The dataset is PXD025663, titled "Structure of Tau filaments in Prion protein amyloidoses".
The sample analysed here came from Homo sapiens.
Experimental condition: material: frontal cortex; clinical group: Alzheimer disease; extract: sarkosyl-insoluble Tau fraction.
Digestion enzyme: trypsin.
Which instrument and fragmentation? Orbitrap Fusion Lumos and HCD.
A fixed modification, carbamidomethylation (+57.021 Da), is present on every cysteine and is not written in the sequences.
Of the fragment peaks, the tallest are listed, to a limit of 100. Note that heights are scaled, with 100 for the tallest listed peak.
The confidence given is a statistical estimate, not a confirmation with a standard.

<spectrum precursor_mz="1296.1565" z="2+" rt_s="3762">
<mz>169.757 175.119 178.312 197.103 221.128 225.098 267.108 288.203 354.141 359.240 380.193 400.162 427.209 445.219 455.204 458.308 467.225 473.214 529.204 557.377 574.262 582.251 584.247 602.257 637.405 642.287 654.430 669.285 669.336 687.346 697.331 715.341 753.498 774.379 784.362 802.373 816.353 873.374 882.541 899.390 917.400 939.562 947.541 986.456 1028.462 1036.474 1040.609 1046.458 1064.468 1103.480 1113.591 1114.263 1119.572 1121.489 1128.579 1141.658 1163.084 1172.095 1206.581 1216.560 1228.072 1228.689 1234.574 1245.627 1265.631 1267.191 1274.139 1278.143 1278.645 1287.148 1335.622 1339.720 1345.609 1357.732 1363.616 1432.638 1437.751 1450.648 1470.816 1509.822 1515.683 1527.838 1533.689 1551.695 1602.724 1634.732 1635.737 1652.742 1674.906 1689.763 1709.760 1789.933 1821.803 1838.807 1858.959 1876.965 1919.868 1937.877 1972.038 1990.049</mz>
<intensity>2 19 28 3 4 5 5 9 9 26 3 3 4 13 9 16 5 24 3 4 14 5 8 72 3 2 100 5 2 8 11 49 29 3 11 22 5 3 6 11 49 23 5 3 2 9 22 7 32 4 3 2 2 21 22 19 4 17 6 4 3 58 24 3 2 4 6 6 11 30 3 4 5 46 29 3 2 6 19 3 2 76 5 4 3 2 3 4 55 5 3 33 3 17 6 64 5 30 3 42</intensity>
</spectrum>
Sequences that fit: unassigned
Observed mass: 2590.298 Da